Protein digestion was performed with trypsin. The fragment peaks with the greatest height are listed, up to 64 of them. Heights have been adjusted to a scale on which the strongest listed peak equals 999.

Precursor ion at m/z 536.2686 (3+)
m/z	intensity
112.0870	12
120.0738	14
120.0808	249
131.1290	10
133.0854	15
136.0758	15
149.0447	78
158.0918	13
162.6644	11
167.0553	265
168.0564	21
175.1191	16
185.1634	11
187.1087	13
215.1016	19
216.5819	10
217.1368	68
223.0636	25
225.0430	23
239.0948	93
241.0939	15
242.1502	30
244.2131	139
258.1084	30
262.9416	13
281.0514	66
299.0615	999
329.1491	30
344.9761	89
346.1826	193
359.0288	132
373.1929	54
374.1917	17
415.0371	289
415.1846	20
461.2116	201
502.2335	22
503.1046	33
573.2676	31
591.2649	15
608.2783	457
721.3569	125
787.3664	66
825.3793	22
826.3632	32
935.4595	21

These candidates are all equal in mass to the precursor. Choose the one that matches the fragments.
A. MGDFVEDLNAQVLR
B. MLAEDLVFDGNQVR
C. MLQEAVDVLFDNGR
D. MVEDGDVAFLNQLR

Option C: MLQEAVDVLFDNGR. Number of matched b and y ions: 1 for A, 1 for B, 10 for C and 1 for D.

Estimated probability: 99%
Interpreted peaks:
112.0870,imm. R-NH3
120.0808,imm. F
158.0918,y1-NH3
175.1191,y1
217.1368,a2
346.1826,y3
373.1929,b3
415.1846,int EAVD
461.2116,y4
502.2335,b4
573.2676,b5
608.2783,y5
721.3569,y6
787.3664,b7
935.4595,y8